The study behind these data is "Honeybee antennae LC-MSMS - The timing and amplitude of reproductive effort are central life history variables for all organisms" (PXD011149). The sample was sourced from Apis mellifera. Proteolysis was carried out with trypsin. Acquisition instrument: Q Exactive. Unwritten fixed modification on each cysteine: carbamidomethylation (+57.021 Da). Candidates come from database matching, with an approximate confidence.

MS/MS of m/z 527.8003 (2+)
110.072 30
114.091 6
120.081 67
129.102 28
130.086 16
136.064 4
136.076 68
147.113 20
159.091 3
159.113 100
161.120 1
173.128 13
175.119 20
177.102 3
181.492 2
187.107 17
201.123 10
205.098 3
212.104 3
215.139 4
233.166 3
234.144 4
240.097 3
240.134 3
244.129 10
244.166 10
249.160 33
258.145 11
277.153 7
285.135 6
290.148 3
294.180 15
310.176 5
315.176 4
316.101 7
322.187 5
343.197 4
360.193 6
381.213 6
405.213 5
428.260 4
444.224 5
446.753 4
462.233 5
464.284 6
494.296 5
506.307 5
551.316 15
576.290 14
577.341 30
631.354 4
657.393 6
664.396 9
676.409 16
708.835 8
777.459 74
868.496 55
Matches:
#1 SVGFLSGLFK (prob. 99%)
PTMs: none
Formula: C51H79N11O13
Monoisotopic mass: 1053.5859 Da
Precursor error: +0.2 ppm
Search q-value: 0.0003
Protein match: Microtubule-associated protein futsch isoform X1 (LOC409051, A0A7M7L2Y3)
Location: 4288-4297
Organism: Apis mellifera
Neutral mass: 1053.586 Da
Order not shown by the fragments: S1-V2, G7-L8
Fragment matches: 147.113 y1 | 294.180 y2 | 464.284 y4 | 551.316 y5 | 664.396 y6 | 868.496 y8 | 187.107 b2 | 244.129 b3 | 129.102 y1-H2O | 130.086 y1-NH3 | 277.153 y2-NH3 | 159.113 a2 | 173.128 int. LS-CO | 177.102 int. GF-CO | 201.123 int. LS | 205.098 int. GF | 240.134 int. LSG-H2O | 258.145 int. LSG | 405.213 int. GFLS | 120.081 imm F